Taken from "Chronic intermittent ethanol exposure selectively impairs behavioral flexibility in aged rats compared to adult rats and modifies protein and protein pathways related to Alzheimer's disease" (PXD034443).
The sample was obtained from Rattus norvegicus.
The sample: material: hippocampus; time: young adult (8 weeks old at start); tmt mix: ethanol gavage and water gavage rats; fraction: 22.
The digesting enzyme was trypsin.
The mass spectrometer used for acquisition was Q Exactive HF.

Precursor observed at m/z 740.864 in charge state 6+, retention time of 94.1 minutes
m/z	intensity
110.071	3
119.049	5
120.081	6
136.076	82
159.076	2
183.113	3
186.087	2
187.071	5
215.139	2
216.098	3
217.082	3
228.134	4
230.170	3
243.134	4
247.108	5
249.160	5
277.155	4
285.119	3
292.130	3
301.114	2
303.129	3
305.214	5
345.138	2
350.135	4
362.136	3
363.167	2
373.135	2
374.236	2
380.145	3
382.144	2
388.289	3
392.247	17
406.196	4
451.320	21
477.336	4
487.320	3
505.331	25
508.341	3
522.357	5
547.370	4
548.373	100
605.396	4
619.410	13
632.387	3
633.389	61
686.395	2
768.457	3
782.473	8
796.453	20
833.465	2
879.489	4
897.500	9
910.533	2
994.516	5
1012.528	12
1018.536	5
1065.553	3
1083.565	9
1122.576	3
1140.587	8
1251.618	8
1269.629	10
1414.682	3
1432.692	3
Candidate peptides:
1. [+304.2071]-SIQYTDAGEYIC[+57.0215]TASNTIGQDSQSMYLEVQYAPK[+304.2071], highly likely, 90%
PTMs: a TMTpro tag on the N-terminus, carbamidomethylation on C12 and a TMTpro tag on K34
Bond coverage: 15 of 33
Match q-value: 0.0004
Source protein: Neural cell adhesion molecule 1 (Ncam1, P13596)
Location: 385-418
Neutral mass: 4439.140 Da
Residues the ladder does not order: I11-V29
Explained peaks: imm(Y) (136.076), internal AS (159.076), internal GQ (186.087), internal DA (187.071), internal TI (215.139), internal NT (216.098), internal TD (217.082), internal VQ (228.134), internal LE (243.134), internal YI-28 (249.160), internal YI (277.155), internal SNT-18 (285.119), internal QY (292.130), internal GQD (301.114), internal SNT (303.129), tag ion (305.214), internal TDAG (345.138), internal GEY (350.135), internal YTD-18 (362.136), internal QYA (363.167), internal DAGE (373.135), internal YTD (380.145), internal SMY (382.144), b1 (392.247), internal EYI (406.196), y1 (451.320), a2 (477.336), b2-18 (487.320), b2 (505.331), y2 (548.373), a3 (605.396), y3 (619.410), b3 (633.389), a4 (768.457), y4 (782.473), b4 (796.453), b5-18 (879.489), b5 (897.500), y5 (910.533), b6-18 (994.516), b6 (1012.528), b7-18 (1065.553), b7 (1083.565), b8-18 (1122.576), b8 (1140.587), b9-18 (1251.618), b9 (1269.629), b10-18 (1414.682), b10 (1432.692)